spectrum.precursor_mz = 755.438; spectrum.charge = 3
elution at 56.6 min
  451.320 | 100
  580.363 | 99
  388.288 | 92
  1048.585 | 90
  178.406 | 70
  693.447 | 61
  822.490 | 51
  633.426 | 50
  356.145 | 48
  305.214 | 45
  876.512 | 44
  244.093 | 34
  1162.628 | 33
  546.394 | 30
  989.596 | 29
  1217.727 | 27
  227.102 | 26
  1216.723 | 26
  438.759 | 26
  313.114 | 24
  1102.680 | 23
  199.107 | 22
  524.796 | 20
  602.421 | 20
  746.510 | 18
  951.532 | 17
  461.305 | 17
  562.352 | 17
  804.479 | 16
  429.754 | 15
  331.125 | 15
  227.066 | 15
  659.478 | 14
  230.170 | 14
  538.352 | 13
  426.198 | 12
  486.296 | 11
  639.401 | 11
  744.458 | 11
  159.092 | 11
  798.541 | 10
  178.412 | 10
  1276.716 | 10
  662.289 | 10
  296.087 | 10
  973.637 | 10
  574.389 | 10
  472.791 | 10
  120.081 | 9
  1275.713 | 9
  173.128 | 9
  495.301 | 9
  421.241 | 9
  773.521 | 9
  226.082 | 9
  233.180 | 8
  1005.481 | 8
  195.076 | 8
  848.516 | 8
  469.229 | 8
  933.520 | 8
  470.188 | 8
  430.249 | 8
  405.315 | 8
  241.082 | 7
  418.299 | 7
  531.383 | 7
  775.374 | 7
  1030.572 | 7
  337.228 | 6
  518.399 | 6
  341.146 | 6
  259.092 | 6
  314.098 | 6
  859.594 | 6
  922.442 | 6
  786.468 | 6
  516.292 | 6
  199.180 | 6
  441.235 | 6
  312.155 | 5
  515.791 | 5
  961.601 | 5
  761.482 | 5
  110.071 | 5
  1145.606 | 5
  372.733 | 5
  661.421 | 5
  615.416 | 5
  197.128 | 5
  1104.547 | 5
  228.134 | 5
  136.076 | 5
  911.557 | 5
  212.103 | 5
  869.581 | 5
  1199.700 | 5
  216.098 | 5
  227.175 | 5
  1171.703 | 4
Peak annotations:
* 451.320 = y1
* 580.363 = y2
* 693.447 = y3
* 822.490 = y4
* 951.532 = y5
* 1048.585 = y6
* 524.796 = y6++
* 1162.628 = y7
* 1275.713 = y8
* 244.093 = b2
* 331.125 = b3
* 876.512 = b5
* 438.759 = b5++
* 989.596 = b6
* 495.301 = b6++
* 1102.680 = b7
* 1216.723 = b8
* 562.352 = y2-H2O
* 804.479 = y4-H2O
* 933.520 = y5-H2O
* 1030.572 = y6-H2O
* 515.791 = y6-H2O++
* 1145.606 = y7-NH3
* 226.082 = b2-H2O
* 227.066 = b2-NH3
* 313.114 = b3-H2O
* 314.098 = b3-NH3
* 426.198 = b4-H2O
* 429.754 = b5-H2O++
* 430.249 = b5-NH3++
* 486.296 = b6-H2O++
* 1199.700 = b8-NH3
* 216.098 = a2
* 848.516 = a5
* 961.601 = a6
* 199.107 = internal PE-CO
* 199.180 = internal IL-CO
* 212.103 = internal NP
* 227.102 = internal PE
* 227.175 = internal IL
* 228.134 = internal LN
* 241.082 = internal EE-H2O
* 259.092 = internal EE
* 341.146 = internal NPE
* 356.145 = internal PEE
* 469.229 = internal PEEI
* 470.188 = internal NPEE
* 518.399 = internal LK[TMTpro]-CO
* 546.394 = internal LK[TMTpro]
* 615.416 = internal SLK[TMTpro]-H2O
* 633.426 = internal SLK[TMTpro]
* 659.478 = internal LK[TMTpro]I
* 746.510 = internal SLK[TMTpro]I
* 761.482 = internal QSLK[TMTpro]
* 773.521 = internal K[TMTpro]ILN
* 305.214 = tag ion
* 516.292 = y6-H2O++ M+1
* 1217.727 = b8 M+1
* 1276.716 = y8 M+1
Likeliest peptide: DQSLK[TMTpro]ILNPEEIEK[TMTpro]
Match confidence: 99%
Mods: a TMTpro tag on K5 and a TMTpro tag on K14
Matched intensity: 72%
Bonds covered: 11 of 13
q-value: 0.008
Protein match: Proteasome subunit alpha type-7 (PSMA7, O14818)
Residues: 214-227
Stretches of unproven order: D1-Q2, L4-K5

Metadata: Organism(s): Homo sapiens. Digestion: trypsin. These are HCD spectra acquired on Orbitrap Fusion Lumos.